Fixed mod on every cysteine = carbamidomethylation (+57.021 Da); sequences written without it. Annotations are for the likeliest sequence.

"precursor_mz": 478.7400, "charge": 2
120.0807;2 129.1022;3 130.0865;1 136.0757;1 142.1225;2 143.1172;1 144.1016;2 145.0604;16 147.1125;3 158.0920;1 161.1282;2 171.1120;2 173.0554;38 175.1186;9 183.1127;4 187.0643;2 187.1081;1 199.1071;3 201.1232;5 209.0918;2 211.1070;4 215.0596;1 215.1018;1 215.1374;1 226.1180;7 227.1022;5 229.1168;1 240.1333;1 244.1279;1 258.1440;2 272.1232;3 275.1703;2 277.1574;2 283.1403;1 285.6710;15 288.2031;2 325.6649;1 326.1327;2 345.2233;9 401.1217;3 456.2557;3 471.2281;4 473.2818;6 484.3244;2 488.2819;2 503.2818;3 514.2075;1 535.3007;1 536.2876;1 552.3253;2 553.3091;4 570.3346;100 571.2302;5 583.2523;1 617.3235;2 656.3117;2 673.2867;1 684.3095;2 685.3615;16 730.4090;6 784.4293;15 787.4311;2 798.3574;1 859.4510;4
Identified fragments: 175.1186 is y1 +R, 288.2031 is y2 +L, 345.2233 is y3 +G, 473.2818 is y4 +Q, 570.3346 is y5 +P, 285.6710 is y5++, 685.3615 is y6 +D, 784.4293 is y7 +V, 173.0554 is b1 +(carb)-E, 272.1232 is b2 +V, 158.0920 is y1-NH3, 456.2557 is y4-NH3, 553.3091 is y5-NH3, 277.1574 is y5-NH3++, 145.0604 is a1, 244.1279 is a2, 143.1172 is GL-CO internal, 171.1120 is GL internal, 187.1081 is VD-CO internal, 215.1018 is VD internal, 226.1180 is PQ internal, 283.1403 is PQG internal
Call: (carb)-EVDPQGLR
Confidence in the match: very strong, 99%
Modified residues: carbamylation on the N-terminus
Calculated monoisotopic mass: 955.4723 Da
Intensity explained: 72%
Backbone bonds with an ion: 7 of 7

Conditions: organism=Homo sapiens. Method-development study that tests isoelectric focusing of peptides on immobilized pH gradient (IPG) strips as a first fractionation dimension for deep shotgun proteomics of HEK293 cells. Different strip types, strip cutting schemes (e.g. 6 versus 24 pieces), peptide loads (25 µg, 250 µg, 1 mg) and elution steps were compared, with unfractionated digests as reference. Conditions of this sample: run type: fraction series; strain: HEK293; material: cells; dose: 250 µg peptide; fraction: 01. The peptides result from digestion with trypsin. Ions fragmented via HCD.